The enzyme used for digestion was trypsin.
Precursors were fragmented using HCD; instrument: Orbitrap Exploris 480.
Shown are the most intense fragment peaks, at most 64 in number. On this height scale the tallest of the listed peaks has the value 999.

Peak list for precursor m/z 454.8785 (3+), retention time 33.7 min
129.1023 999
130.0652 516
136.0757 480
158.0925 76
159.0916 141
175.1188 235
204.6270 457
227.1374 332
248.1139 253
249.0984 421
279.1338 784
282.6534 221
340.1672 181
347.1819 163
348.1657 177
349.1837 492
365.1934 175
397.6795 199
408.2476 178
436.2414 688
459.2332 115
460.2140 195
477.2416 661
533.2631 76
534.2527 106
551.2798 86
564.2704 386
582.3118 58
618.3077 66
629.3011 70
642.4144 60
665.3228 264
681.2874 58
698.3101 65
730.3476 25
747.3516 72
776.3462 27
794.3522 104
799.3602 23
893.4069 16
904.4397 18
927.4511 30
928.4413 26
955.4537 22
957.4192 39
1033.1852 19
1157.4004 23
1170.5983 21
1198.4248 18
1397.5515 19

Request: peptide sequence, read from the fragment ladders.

At charge 3+, a precursor m/z of 454.8785 gives a neutral mass of 1361.614 Da.

The y series is read from the C-terminus and starts from water plus a proton (19.018):
y1 175.1188: +156.1010 = R
y3 349.1837: +174.0649 = a gap, perhaps A + C, or S + S
y4 477.2416: +128.0579 = Q
y5 564.2704: +87.0288 = S
y6 665.3228: +101.0524 = T
Delta mass, final y ion to intact peptide (MH+): 697.30 = residues left unassigned

b series from the N-terminal end, starting value H+ (1.007):
b? 365.1934: +364.1861 = residues left unassigned
b? 551.2798: +186.0864 = W
b? 698.3101: +147.0303 = M(+15.99)
b? 799.3602: +101.0501 = T

That gives {364.1861}WM(+15.99)TSQ{174.0649}R; these steps do not settle the rest.

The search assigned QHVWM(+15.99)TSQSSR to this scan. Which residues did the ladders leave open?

364.1861: QHV, 364.186 by calculation
174.0649: SS, 174.064 by calculation
Whole peptide: calculated 1361.615 Da, measured 1361.614.

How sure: secure, 99%
Fragment annotation: {"y1-17": 158.0925, "immonium W": 159.0916, "y1": 175.1188, "b2-18": 248.1139, "b2-17": 249.0984, "b3-18": 347.1819, "b3-17": 348.1657, "y3": 349.1837, "b3": 365.1934, "y7-18^2": 397.6795, "y4-18": 459.2332, "y4-17": 460.2140, "y4": 477.2416, "b4-18": 533.2631, "b4-17": 534.2527, "b4": 551.2798, "y5": 564.2704, "y6": 665.3228, "b5-17": 681.2874, "b5": 698.3101, "y7-18": 794.3522, "b6": 799.3602}